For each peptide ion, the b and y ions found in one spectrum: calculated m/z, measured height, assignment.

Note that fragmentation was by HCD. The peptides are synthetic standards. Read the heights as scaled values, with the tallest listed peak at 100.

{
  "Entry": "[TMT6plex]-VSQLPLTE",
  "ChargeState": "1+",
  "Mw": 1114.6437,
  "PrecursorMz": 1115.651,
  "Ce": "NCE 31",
  "mz": [968.598, 867.550, 754.466, 657.413, 572.329, 544.329, 459.245, 416.271, 329.239, 249.108],
  "height": [9, 14, 7, 100, 4, 92, 12, 12, 17, 4],
  "label": ["b7", "b6", "b5", "b4", "y5", "b3", "y4", "b2", "b1", "y2"]
}

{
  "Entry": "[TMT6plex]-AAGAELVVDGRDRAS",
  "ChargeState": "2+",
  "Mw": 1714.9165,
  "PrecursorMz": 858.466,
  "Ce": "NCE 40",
  "mz": [1055.593, 940.567, 805.944, 770.426, 742.430, 692.375, 661.338, 629.346, 500.303, 448.215, 429.266, 372.244, 333.188, 301.207],
  "height": [51, 18, 22, 18, 82, 16, 73, 100, 43, 23, 33, 64, 86, 81],
  "label": ["b9", "b8", "b14 2+", "b13 2+", "b6", "b12 2+", "y6", "b5", "b4", "y4", "b3", "b2", "y3", "b1"]
}

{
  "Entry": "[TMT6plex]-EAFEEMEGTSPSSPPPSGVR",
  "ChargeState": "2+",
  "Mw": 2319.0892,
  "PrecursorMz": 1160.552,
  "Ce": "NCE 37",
  "mz": [1614.743, 1485.700, 1354.660, 1340.588, 1253.556, 1225.617, 1168.596, 1152.508, 1095.487, 1067.548, 980.516, 966.444, 883.463, 835.404, 796.431, 709.399, 706.361, 612.346, 577.318, 515.294, 430.250, 418.241, 359.213, 175.119],
  "height": [7, 11, 15, 14, 19, 39, 8, 14, 31, 26, 50, 33, 5, 74, 15, 100, 60, 25, 45, 18, 73, 4, 82, 34],
  "label": ["y16", "y15", "y14", "b10", "b9", "y13", "y12", "b8", "b7", "y11", "y10", "b6", "y9", "b5", "y8", "y7", "b4", "y6", "b3", "y5", "b2", "y4", "b1", "y1"]
}

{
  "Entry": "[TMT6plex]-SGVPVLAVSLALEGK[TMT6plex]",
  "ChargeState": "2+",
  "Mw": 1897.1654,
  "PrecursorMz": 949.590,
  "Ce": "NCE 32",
  "mz": [1581.978, 1524.956, 1522.904, 1465.883, 1425.888, 1336.840, 1328.835, 1229.767, 1223.756, 1152.719, 1116.683, 1045.646, 1039.635, 952.603, 946.577, 859.545, 853.534, 782.497, 746.461, 713.448, 675.424, 669.413, 570.345, 562.340, 473.292, 433.297, 376.276, 374.224, 317.202],
  "height": [3, 1, 1, 6, 60, 4, 2, 12, 6, 4, 15, 12, 6, 14, 22, 6, 15, 15, 15, 2, 11, 16, 2, 13, 100, 25, 6, 14, 6],
  "label": ["y14", "y13", "b14", "b13", "y12", "b12", "y11", "y10", "b11", "b10", "y9", "y8", "b9", "b8", "y7", "y6", "b7", "b6", "y5", "y12 2+", "y4", "b5", "b4", "y3", "b3", "y2", "y1", "b2", "b1"]
}

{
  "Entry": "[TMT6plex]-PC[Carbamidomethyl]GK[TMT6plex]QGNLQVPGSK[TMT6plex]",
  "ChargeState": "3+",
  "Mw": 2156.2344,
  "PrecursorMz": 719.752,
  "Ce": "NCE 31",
  "mz": [1540.867, 1441.799, 1313.740, 1200.656, 1128.657, 957.593, 916.017, 891.490, 844.509, 836.001, 770.937, 721.403, 716.450, 657.374, 617.382, 600.832, 543.810, 520.329, 515.299, 487.254, 463.308, 451.270, 376.276, 358.729, 309.195],
  "height": [4, 2, 2, 2, 2, 3, 2, 1, 7, 2, 85, 76, 14, 17, 100, 14, 2, 5, 4, 2, 2, 1, 4, 1, 7],
  "label": ["b10", "b9", "b8", "b7", "y9", "y7", "y13 2+", "b13 2+", "y6", "y12 2+", "b10 2+", "b9 2+", "y5", "b8 2+", "y4", "b7 2+", "b6 2+", "y3", "b5 2+", "b2", "y2", "b4 2+", "y1", "y5 2+", "y4 2+"]
}

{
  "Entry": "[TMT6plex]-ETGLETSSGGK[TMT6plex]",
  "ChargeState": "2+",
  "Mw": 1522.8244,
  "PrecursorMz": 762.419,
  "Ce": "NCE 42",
  "mz": [1165.626, 1064.578, 1034.520, 1007.557, 947.488, 894.473, 860.456, 765.430, 759.409, 664.383, 630.366, 577.351, 517.282, 490.319, 460.260, 433.297, 376.276, 359.213],
  "height": [30, 12, 10, 14, 13, 32, 24, 54, 69, 44, 54, 47, 76, 53, 36, 32, 41, 100],
  "label": ["y10", "y9", "b8", "y8", "b7", "y7", "b6", "y6", "b5", "y5", "b4", "y4", "b3", "y3", "b2", "y2", "y1", "b1"]
}

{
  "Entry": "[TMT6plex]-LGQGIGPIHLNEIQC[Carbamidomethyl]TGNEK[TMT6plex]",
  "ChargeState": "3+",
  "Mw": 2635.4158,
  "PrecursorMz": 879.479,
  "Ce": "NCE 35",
  "mz": [1534.773, 1421.689, 1329.784, 1307.646, 1215.741, 1178.604, 1102.657, 1065.520, 965.598, 937.461, 852.514, 850.488, 786.459, 777.430, 755.461, 729.917, 698.440, 676.383, 665.396, 619.361, 608.374, 585.356, 551.832, 528.334, 505.318, 400.276, 376.276, 343.254],
  "height": [8, 13, 3, 9, 4, 16, 12, 31, 100, 24, 13, 5, 8, 30, 74, 39, 42, 27, 30, 10, 16, 35, 60, 15, 14, 10, 42, 16],
  "label": ["y11", "y10", "b11", "y9", "b10", "y8", "b9", "y7", "b8", "y6", "b7", "b14 2+", "b13 2+", "y5", "b6", "b12 2+", "b5", "y4", "b11 2+", "y3", "b10 2+", "b4", "b9 2+", "b3", "y2", "b2", "y1", "b1"]
}

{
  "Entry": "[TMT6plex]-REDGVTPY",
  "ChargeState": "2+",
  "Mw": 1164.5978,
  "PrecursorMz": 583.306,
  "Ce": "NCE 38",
  "mz": [887.478, 786.431, 687.362, 630.341, 492.769, 444.243, 393.719, 386.271, 380.182, 344.185, 279.134, 182.081],
  "height": [12, 16, 8, 14, 5, 22, 14, 7, 9, 18, 100, 2],
  "label": ["b6", "b5", "b4", "b3", "b7 2+", "b6 2+", "b5 2+", "b1", "y3", "b4 2+", "y2", "y1"]
}